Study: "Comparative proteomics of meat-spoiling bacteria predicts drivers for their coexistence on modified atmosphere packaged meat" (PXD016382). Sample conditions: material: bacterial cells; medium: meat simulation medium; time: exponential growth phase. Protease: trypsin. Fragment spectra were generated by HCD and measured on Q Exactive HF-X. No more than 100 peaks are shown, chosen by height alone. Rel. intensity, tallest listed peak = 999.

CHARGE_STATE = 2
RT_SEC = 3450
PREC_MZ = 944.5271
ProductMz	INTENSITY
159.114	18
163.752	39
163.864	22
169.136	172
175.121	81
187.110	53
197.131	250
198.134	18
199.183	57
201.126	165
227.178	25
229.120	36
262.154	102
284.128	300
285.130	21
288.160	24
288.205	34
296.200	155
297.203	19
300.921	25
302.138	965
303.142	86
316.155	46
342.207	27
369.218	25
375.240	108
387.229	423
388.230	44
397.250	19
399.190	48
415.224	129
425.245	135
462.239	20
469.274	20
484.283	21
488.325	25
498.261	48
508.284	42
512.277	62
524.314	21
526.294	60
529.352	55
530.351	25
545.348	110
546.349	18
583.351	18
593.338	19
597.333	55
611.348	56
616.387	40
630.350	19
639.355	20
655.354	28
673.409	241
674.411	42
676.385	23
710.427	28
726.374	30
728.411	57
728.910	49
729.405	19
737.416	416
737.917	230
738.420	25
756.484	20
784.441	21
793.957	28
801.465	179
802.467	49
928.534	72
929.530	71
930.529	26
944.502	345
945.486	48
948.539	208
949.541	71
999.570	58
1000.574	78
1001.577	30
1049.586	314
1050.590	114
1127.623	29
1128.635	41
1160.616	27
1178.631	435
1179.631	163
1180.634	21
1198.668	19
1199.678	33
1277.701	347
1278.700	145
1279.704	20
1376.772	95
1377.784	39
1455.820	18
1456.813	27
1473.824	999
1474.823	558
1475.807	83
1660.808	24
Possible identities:
1. VSDIPVVETFQGAGIISR - 0.99
Share of listed intensity explained: 84%; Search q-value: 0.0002; Species: Carnobacterium maltaromaticum; Precursor neutral mass: 1887.040 Da; Order not shown by the fragments: V1-S2
Peaks accounted for: {"175.121": "y1", "262.154": "y2", "375.240": "y3", "488.325": "y4", "545.348": "y5", "616.387": "y6", "673.409": "y7", "801.465": "y8", "948.539": "y9", "1049.586": "y10", "1178.631": "y11", "1277.701": "y12", "639.355": "y12^2", "1376.772": "y13", "1473.824": "y14", "737.416": "y14^2", "793.957": "y15^2", "187.110": "b2", "302.138": "b3", "415.224": "b4", "512.277": "b5", "611.348": "b6", "784.441": "y8-NH3", "1160.616": "y11-H2O", "630.350": "y12-H2O^2", "1455.820": "y14-H2O", "728.411": "y14-H2O^2", "284.128": "b3-H2O", "593.338": "b6-H2O", "159.114": "a2", "387.229": "a4", "484.283": "a5", "583.351": "a6", "169.136": "PV-CO internal", "197.131": "PV internal", "199.183": "II-CO internal", "201.126": "IS internal", "227.178": "II internal", "229.120": "DI internal", "296.200": "PVV internal", "316.155": "SDI internal", "425.245": "DIPV internal", "526.294": "PVVET internal", "198.134": "PV internal+i", "285.130": "b3-H2O+i", "297.203": "PVV internal+i", "303.142": "b3+i", "388.230": "a4+i", "546.349": "y5+i", "674.411": "y7+i", "728.910": "y14-H2O^2+i", "729.405": "y14-H2O^2+2i", "737.917": "y14^2+i", "738.420": "y14^2+2i", "802.467": "y8+i", "949.541": "y9+i", "1050.590": "y10+i", "1179.631": "y11+i", "1180.634": "y11+2i", "1278.700": "y12+i", "1279.704": "y12+2i", "1377.784": "y13+i", "1456.813": "y14-H2O+i", "1474.823": "y14+i"}